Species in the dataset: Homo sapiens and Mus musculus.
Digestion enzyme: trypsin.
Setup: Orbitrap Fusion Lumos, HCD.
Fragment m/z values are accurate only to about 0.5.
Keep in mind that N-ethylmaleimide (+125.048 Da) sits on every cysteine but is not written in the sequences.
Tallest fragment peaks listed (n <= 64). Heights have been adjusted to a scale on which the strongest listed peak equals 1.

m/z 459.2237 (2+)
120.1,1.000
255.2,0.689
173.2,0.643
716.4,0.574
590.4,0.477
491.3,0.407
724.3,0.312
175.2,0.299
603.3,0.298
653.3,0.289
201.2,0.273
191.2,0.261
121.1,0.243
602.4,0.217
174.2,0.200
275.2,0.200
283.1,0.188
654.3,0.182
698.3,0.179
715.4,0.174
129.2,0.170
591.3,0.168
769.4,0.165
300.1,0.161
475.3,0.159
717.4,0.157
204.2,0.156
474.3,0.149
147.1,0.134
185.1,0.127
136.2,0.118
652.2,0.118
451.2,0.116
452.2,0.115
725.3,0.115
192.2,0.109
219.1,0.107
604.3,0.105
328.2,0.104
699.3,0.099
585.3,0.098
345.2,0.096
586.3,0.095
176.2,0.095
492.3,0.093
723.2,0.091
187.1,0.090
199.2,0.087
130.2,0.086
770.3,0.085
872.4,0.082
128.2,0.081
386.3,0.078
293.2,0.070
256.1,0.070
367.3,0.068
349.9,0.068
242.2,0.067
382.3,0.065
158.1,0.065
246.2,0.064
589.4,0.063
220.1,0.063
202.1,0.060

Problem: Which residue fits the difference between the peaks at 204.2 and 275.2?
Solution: Measured gap 71.0 versus residue mass 71.0: a match to alanine (A).

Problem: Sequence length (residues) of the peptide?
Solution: It contains 8 residues.

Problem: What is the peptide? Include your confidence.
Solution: CVVSEAGK (very high)

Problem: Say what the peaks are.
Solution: 147.1 is y1; 204.2 is y2; 275.2 is y3; 491.3 is y5; 246.2 is y5^2; 590.4 is y6; 345.2 is y7^2; 328.2 is b2; 129.2 is y1-18; 187.1 is y2-17; 386.3 is y4-18; 201.2 is a1; 300.1 is a2; 492.3 is y5+i; 591.3 is y6+i